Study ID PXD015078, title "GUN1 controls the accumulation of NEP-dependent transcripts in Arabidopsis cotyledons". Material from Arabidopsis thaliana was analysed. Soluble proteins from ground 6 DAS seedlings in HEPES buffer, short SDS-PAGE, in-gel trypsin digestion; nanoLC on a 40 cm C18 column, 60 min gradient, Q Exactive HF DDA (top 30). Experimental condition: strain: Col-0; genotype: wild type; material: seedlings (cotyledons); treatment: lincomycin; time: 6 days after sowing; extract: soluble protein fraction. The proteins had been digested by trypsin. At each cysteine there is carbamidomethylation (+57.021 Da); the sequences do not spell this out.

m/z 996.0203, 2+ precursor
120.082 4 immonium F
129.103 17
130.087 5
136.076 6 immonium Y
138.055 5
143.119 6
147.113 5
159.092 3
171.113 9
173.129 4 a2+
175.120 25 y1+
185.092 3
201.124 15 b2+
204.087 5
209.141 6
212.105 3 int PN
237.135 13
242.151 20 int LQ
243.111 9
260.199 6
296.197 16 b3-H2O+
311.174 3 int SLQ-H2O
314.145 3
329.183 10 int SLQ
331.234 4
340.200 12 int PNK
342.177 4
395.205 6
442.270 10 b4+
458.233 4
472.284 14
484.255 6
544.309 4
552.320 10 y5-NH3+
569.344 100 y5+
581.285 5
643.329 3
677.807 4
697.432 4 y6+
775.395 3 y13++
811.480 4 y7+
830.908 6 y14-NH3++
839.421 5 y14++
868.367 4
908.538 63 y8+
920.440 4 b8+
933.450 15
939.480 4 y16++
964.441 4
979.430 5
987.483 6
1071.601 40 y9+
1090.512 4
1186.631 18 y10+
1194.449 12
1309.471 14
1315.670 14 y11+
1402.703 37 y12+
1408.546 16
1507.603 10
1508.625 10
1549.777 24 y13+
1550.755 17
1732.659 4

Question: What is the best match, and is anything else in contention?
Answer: LSLQFSEDYPNKPPTVR, secure

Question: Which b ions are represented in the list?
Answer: b2, b4 and b8.

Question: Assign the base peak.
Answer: The ion y5+ gives the peak at m/z 569.344; it corresponds to the last 5 residues (PPTVR), charge 1+.

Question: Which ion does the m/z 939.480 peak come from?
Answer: It is y16++ at m/z 939.480: the last 16 residues (SLQFSEDYPNKPPTVR), charge 2+.